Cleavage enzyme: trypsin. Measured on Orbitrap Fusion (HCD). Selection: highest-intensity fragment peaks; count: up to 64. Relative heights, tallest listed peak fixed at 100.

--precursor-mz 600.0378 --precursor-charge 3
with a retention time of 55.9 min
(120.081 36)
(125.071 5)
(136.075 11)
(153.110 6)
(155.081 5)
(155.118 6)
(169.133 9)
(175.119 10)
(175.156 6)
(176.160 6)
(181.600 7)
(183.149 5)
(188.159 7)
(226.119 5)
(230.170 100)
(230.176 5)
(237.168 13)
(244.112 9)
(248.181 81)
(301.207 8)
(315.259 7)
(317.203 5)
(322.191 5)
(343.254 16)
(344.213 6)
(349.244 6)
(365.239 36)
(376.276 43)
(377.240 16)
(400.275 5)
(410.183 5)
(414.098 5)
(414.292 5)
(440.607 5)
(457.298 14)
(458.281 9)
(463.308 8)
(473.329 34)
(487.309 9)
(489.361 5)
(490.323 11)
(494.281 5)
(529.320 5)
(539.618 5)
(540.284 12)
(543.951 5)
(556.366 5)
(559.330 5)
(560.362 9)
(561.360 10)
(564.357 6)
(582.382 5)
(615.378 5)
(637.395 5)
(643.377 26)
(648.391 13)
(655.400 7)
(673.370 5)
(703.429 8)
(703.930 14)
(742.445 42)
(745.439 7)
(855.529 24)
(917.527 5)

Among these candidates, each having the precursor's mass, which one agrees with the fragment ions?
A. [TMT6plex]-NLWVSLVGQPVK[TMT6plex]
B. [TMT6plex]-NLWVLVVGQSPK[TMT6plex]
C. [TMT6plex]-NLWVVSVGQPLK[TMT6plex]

B fits best.

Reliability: 99%
Identified fragments: 230.170 is intact tag; 237.168 is y2^2; 344.213 is b1; 376.276 is y1; 457.298 is b2; 473.329 is y2; 560.362 is y3; 615.378 is a3; 643.377 is b3; 742.445 is b4; 745.439 is y5; 855.529 is b5